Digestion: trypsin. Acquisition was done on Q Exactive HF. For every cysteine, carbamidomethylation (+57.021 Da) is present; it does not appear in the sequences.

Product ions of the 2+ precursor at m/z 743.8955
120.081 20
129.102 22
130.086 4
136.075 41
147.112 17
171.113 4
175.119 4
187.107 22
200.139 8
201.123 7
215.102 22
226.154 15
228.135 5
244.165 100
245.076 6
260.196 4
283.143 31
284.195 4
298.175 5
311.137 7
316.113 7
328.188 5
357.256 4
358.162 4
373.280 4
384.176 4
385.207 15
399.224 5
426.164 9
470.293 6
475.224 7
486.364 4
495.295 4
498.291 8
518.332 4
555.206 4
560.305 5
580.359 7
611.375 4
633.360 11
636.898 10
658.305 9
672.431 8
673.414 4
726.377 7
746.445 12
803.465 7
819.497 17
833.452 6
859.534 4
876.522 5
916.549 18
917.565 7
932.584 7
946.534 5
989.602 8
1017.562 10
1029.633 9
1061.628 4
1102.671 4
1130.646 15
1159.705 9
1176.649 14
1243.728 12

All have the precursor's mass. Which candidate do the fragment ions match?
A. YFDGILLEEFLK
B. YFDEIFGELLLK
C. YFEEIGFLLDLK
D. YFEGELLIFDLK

Answer: B (YFDEIFGELLLK). Series b and y, matched ions: 6 for A, 12 for B, 4 for C and 4 for D.

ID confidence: 99%
Assignments: Y immonium 136.075, a2+ 283.143, y1-H2O+ 129.102, F immonium 120.081, y7+ 819.497, y1+ 147.112, y10+ 1176.649, b3+ 426.164, y6+ 672.431, b2+ 311.137, y8+ 932.584, int(DEI) 358.162, y1-NH3+ 130.086, y3+ 373.280, y2+ 260.196, b4+ 555.206, y4+ 486.364, y9+ 1061.628